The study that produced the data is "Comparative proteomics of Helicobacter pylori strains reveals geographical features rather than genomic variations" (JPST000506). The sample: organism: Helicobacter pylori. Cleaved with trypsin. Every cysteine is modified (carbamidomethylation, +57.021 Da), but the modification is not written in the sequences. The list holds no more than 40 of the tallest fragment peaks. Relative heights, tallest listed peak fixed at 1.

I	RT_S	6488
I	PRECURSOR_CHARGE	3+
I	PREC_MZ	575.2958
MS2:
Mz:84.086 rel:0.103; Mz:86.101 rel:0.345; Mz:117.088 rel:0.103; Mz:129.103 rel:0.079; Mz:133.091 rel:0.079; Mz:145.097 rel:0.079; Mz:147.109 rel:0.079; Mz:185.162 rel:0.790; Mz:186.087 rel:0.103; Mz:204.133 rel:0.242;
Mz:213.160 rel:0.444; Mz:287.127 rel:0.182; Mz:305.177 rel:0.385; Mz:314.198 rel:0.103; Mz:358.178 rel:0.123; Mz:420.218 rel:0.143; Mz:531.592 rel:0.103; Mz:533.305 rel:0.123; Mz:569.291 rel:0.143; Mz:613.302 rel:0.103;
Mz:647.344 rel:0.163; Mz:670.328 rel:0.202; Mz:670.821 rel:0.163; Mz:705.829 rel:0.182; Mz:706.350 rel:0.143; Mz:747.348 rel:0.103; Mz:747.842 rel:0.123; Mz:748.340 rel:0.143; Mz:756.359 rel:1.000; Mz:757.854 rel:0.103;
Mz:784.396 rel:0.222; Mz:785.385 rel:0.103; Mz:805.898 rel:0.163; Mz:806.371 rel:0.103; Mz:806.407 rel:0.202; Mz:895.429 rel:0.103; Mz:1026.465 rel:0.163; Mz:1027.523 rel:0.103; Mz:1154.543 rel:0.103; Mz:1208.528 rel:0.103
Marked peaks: 756.359 -> y14^2+ | 185.162 -> a2 | 213.160 -> b2 | 305.177 -> y3 | 204.133 -> y2 | 784.396 -> y7 | 670.328 -> y12^2+ | 806.407 -> y15^2+ iso1 | 647.344 -> y6 | 670.821 -> y12^2+ iso1 | 805.898 -> y15^2+ | 1026.465 -> y9 | 420.218 -> y4 | 569.291 -> p-H2O^3+ | 748.340 -> y14-NH3^2+ iso1 | 533.305 -> y5 | 747.842 -> y14-NH3^2+ | 186.087 -> int NA | 613.302 -> y11^2+ | 747.348 -> y14-H2O^2+ | 895.429 -> y8-NH3 | 1154.543 -> y10 | 1208.528 -> y11-NH3 | 129.103 -> y1-H2O | 147.109 -> y1
Best match: IVATNAQNQHNLDTGK
Conf.: 0.70
Could also be: IVTANAQNQHNLDTGK (0.20)
Different peptides fit this precursor.
Precursor neutral mass: 1722.866 Da